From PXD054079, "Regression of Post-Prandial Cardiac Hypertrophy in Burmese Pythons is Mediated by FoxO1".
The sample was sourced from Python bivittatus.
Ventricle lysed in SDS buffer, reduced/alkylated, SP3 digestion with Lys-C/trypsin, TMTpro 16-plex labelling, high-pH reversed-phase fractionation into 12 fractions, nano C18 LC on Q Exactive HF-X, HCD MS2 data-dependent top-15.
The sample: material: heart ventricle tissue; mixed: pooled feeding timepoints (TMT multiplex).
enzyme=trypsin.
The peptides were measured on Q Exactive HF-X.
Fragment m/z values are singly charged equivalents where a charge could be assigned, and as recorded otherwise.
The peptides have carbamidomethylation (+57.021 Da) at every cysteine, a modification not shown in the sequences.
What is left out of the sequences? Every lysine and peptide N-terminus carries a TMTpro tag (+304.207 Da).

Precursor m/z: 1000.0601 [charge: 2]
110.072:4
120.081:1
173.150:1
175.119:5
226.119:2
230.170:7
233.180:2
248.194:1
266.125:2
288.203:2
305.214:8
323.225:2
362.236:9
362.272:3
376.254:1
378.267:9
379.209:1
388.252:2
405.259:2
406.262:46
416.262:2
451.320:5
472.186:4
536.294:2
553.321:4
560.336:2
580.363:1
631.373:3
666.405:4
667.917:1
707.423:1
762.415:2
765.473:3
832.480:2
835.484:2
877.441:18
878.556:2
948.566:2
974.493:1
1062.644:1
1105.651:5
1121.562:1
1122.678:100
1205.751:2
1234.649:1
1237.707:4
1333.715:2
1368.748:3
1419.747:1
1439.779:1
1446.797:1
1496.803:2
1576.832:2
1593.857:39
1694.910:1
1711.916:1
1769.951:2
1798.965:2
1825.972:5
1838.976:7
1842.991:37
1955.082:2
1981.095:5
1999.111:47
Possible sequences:
- TPGAMDPFLVLHQLR (0.99)
Mods: only the fixed ones
Formula: C85[13C]7H148N22[15N]2O23S
Calculated monoisotopic mass: 1998.1045 Da
Bond coverage: 14 of 14
Residues whose order the peaks leave open: none
Ion assignments:
175.119  y1 +R
288.203  y2 +L
416.262  y3 +Q
553.321  y4 +H
666.405  y5 +L
765.473  y6 +V
878.556  y7 +L
1122.678  y9 +PF
1237.707  y10 +D
1368.748  y11 +M
1439.779  y12 +A
1496.803  y13 +G
1593.857  y14 +P
406.262  b1 +T
560.336  b3 +PG
631.373  b4 +A
762.415  b5 +M
877.441  b6 +D
974.493  b7 +P
1121.562  b8 +F
1234.649  b9 +L
1333.715  b10 +V
1446.797  b11 +L
1711.916  b13 +HQ
536.294  y4-NH3
1105.651  y9-NH3
1576.832  y14-NH3
378.267  a1
1999.111  prec
226.119  internal PGA
266.125  internal HQ
379.209  internal LHQ
472.186  internal PGAMD
707.423  internal PFLVLH
110.072  immonium H
120.081  immonium F
305.214  tag ion